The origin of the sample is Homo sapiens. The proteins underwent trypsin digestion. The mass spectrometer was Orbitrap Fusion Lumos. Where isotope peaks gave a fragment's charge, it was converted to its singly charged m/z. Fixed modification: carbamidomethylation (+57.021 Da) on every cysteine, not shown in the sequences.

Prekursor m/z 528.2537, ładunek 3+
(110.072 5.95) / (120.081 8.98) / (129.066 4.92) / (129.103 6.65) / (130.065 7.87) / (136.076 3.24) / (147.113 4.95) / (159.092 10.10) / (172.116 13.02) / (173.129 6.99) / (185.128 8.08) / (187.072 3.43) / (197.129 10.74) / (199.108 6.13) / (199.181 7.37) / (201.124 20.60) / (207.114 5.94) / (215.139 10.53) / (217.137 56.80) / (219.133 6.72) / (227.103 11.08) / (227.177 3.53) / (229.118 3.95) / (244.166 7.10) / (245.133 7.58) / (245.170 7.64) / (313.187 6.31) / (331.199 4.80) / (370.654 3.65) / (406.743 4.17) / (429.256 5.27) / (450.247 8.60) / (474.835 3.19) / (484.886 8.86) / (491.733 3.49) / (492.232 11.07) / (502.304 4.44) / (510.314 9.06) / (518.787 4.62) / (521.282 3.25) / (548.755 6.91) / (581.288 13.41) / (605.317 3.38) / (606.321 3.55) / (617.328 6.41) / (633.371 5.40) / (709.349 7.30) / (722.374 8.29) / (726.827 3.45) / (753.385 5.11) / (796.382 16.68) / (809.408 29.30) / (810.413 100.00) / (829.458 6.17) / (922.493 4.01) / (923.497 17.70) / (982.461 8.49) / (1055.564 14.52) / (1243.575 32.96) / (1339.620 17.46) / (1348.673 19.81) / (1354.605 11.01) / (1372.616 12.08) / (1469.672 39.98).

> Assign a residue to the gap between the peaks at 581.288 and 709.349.
Gap 128.061: glutamine (Q), residue mass 128.059.

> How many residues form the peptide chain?
12 amino acid residues.

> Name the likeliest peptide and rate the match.
IPEFNWSQMHQR(+10) (confidence 99%)

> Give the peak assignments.
y11 (1469.672) | y9 (1243.575) | y6 (796.382) | y4 (581.288) | y10 (1372.616) | y10-H2O (1354.605) | imm W (159.092) | imm F (120.081) | y3 (450.247) | y7 (982.461) | y1 (185.128) | y5 (709.349) | y8 2+ (548.755) | y2 (313.187) | imm H (110.072) | y7 2+ (491.733) | y11-NH3 2+ (726.827)

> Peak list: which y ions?
y1, y2, y3, y4, y5, y6, y7, y8, y9, y10 and y11.

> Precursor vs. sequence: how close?
The error is +0.4 ppm, given a calculated m/z of 528.2535.

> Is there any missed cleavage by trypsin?
Zero missed sites.

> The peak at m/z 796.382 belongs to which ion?
The peak at m/z 796.382 is the ion y6, which here means the last 6 residues (SQMHQR), charge 1+.